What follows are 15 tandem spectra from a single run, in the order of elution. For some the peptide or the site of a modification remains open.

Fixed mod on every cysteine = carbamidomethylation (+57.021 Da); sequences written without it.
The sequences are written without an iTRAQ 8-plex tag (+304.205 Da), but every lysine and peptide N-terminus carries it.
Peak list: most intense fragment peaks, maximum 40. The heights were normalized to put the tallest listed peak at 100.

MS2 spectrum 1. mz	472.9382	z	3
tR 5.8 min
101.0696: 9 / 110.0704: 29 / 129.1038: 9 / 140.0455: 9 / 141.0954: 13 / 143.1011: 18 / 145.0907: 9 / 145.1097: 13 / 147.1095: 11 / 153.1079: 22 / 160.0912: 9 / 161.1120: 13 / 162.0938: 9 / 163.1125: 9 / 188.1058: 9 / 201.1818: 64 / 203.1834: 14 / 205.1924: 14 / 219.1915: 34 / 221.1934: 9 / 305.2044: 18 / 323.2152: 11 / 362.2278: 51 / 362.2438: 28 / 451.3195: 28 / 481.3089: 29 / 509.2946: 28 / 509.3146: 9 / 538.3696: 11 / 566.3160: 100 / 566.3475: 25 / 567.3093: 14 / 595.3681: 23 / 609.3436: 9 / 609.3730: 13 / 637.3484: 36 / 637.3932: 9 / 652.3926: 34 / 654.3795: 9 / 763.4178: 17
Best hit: GFGAQGGSK [0.98]
Mods: only the fixed ones; Theoretical neutral mass: 1415.7982 Da; Order taken from the database: none
Fragment assignments:
y1	451.3195
y2	538.3696
y3	595.3681
y4	652.3926
b1	362.2278
b2	509.2946
b3	566.3160
b4	637.3484
y5-NH3	763.4178
a2	481.3089
Imm-Q	101.0696
whole tag	305.2044
b3 iso1	567.3093

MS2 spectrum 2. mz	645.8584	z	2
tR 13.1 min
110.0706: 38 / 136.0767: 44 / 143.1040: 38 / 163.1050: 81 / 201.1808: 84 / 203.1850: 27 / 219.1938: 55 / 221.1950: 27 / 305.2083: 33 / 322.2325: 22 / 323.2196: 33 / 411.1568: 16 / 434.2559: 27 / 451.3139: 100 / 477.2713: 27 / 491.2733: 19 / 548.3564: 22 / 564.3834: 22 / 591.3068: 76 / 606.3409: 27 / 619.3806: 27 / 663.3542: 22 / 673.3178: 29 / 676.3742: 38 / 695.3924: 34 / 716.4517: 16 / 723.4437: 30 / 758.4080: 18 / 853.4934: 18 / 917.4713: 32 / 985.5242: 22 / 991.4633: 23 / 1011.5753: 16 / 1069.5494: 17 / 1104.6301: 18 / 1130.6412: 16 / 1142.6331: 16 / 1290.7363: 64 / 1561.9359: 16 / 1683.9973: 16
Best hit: unidentified

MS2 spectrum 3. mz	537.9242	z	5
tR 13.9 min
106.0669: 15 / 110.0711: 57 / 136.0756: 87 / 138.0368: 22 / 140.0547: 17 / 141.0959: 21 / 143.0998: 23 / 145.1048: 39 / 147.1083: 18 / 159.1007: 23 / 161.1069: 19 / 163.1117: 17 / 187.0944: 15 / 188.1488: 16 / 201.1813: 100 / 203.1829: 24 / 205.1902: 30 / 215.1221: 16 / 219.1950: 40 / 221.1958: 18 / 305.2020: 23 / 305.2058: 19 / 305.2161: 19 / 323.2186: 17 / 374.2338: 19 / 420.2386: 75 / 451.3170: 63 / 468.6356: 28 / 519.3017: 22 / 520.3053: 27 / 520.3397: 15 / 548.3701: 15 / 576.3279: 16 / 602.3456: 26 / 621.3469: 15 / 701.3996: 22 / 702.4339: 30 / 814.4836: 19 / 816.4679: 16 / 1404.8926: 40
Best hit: no reliable match

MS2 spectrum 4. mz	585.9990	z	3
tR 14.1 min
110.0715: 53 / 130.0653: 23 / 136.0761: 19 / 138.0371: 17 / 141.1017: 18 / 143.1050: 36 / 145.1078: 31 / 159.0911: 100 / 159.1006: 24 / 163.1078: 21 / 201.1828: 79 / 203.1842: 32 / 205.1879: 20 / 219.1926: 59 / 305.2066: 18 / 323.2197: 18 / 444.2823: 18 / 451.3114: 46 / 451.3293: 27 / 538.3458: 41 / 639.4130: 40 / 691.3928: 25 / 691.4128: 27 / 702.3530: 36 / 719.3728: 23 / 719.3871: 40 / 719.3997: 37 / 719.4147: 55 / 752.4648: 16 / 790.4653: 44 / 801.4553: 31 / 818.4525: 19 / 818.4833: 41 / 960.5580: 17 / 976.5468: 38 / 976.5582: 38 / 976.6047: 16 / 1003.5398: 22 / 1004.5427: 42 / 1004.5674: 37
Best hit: REEVWITSK [0.95]
Mods: only the fixed ones; Theoretical neutral mass: 1755.0140 Da; Order taken from the database: R1-E3
Fragment assignments:
y1	451.3114
y2	538.3458
y3	639.4130
y4	752.4648
b3	719.3997
b4	818.4525
b5	1004.5427
b3-NH3	702.3530
b4-NH3	801.4553
a3	691.4128
a4	790.4653
a5	976.5468
Imm-W	159.0911
whole tag	305.2066

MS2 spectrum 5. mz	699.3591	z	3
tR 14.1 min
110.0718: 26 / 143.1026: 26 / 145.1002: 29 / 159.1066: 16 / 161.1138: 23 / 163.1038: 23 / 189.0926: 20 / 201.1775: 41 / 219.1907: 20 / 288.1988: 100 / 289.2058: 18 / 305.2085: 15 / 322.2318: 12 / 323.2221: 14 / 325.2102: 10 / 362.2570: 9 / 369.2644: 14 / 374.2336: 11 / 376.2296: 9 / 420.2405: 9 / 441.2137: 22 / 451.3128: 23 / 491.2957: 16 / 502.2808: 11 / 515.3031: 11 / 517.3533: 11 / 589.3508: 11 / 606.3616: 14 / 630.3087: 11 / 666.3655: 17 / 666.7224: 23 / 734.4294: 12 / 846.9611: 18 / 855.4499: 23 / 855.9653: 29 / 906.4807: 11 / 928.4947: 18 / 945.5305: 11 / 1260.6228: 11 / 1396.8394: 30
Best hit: no reliable match

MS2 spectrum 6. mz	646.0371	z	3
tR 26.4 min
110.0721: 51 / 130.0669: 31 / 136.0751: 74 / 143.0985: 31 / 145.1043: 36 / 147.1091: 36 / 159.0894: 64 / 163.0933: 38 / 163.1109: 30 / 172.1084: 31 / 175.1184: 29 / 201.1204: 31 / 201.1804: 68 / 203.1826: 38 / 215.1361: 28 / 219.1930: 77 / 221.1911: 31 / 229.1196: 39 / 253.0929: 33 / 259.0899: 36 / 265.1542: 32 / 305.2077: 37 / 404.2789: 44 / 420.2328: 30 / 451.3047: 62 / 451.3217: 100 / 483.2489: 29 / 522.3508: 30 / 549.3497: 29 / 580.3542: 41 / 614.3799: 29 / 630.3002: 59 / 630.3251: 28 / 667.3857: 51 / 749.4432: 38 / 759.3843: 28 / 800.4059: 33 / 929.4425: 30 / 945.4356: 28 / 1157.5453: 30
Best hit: VFGQVVVGPPGSGK [0.60]; alternatively VIPNDGLVRVTRHR [0.10]; alternatively none of these [0.30]
The evidence is split between these peptides.
Fragment assignments (best match):
y1	451.3217
y5	749.4432
b1	404.2789
a3	580.3542
whole tag	305.2077

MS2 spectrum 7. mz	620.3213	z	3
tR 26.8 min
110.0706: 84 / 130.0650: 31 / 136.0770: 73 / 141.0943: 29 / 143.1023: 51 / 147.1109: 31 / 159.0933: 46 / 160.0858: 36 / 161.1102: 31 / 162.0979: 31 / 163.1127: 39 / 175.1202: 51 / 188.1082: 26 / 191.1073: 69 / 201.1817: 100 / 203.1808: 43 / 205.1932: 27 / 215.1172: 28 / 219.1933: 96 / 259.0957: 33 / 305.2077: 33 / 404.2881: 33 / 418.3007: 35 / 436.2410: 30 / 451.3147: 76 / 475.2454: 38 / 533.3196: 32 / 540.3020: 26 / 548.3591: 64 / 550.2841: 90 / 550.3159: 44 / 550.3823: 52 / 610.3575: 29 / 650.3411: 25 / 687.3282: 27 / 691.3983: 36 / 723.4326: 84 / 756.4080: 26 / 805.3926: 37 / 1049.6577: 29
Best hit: MNPHLFQPDNWR [0.85]; alternatively none of these [0.15]
Mods: only the fixed ones; Theoretical neutral mass: 1857.9251 Da; Order taken from the database: M1-Q7, P8-D9, N10-W11
Fragment assignments:
y1	175.1202
y3	475.2454
y5	687.3282
Imm-H	110.0706
Imm-W	159.0933

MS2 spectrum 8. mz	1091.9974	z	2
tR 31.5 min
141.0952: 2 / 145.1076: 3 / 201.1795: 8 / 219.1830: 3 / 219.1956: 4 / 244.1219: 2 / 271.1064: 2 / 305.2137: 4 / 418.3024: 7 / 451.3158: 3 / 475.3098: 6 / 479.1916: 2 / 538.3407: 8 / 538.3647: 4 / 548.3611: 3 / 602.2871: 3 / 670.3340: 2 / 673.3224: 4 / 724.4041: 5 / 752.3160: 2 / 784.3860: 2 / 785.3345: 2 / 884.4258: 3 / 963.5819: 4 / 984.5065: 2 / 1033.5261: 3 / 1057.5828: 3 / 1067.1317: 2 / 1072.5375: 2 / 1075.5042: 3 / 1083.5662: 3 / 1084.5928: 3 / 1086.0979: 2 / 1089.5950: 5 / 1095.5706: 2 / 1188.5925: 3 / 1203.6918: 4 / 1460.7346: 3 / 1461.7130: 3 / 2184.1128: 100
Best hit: no reliable match

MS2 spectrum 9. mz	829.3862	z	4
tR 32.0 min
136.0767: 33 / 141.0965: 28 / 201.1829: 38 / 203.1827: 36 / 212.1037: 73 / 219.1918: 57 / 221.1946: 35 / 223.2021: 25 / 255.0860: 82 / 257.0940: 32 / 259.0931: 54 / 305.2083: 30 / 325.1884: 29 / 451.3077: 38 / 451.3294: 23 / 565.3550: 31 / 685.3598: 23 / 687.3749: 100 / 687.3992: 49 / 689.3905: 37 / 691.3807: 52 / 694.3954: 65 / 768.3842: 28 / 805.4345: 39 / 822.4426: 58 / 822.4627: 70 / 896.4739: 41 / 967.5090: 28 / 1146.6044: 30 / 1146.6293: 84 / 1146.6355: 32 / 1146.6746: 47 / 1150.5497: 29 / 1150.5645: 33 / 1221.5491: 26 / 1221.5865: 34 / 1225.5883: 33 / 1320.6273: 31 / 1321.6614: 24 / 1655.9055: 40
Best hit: unknown

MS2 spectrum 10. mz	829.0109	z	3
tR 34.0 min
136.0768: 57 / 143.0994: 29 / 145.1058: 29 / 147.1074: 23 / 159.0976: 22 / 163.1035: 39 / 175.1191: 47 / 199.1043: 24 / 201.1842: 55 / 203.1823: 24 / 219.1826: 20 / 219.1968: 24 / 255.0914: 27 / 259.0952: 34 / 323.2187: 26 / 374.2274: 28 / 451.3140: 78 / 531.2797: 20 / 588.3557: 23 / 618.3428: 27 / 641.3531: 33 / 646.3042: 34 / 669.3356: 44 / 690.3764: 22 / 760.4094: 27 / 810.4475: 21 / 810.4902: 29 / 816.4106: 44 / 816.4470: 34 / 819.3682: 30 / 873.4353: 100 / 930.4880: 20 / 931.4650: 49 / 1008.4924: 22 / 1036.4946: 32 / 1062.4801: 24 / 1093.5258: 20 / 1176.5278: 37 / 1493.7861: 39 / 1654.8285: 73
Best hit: no confident match

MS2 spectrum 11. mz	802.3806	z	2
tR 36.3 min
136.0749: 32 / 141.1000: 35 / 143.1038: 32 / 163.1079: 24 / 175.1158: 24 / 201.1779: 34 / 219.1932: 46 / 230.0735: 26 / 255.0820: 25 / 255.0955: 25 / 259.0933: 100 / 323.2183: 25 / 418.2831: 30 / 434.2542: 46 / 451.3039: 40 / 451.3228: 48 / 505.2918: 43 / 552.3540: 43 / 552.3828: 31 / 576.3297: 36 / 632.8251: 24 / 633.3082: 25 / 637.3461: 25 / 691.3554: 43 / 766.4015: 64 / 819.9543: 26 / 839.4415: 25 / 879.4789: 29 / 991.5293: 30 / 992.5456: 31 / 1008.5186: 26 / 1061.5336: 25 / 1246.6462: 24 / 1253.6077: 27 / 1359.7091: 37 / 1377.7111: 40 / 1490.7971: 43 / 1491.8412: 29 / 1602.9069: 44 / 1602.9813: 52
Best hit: unknown

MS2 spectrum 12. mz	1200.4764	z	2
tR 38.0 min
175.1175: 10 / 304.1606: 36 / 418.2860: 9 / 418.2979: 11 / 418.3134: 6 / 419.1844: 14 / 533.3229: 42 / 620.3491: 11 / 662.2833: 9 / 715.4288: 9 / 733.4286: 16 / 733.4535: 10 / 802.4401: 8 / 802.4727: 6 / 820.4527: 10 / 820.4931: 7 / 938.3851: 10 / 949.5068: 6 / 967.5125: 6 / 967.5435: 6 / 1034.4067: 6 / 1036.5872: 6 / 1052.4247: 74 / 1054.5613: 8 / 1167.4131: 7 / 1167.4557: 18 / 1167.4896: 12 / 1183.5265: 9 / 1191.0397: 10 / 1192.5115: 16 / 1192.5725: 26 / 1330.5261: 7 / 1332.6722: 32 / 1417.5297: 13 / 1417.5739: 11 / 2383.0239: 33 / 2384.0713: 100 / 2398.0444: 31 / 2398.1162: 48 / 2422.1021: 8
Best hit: no confident match

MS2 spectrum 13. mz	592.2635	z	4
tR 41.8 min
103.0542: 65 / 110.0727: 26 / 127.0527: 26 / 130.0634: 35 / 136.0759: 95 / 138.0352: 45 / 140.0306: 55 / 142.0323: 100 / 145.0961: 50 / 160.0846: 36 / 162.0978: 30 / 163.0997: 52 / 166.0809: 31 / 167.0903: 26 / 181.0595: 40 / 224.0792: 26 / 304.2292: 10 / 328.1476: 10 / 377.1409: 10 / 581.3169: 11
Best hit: unassigned

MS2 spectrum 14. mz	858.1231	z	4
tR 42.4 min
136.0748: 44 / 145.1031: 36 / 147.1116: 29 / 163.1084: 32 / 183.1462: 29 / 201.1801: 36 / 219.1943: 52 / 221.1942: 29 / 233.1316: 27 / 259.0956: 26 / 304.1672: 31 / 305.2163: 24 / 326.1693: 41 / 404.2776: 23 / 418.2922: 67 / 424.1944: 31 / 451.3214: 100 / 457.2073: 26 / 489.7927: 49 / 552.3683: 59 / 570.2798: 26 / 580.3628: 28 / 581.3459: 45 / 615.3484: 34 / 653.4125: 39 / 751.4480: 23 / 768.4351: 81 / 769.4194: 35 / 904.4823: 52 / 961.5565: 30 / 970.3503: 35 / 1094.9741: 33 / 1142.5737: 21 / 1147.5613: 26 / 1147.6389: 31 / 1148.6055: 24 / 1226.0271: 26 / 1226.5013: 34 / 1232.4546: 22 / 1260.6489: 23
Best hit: unidentified

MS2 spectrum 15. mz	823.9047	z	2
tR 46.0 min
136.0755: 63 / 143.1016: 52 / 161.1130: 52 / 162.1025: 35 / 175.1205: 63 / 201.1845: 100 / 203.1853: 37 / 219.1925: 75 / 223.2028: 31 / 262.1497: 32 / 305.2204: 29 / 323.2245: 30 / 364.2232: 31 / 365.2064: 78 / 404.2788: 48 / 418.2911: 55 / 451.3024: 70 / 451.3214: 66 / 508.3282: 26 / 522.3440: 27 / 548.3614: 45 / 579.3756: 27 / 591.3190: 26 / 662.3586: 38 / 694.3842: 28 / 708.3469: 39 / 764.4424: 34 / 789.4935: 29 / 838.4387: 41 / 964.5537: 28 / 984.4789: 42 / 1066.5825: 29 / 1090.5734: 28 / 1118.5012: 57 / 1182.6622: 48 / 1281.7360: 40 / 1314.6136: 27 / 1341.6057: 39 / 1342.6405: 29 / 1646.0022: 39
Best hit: no confident match

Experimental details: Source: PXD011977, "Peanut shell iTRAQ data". The analysed material came from Arachis hypogaea. Experimental condition: run type: fraction series; material: shell; extract: high-pH reversed-phase peptide fraction; itraq channels: mixed treatment conditions. The peptides come from proteins digested with trypsin. The measurements were made on TripleTOF 5600.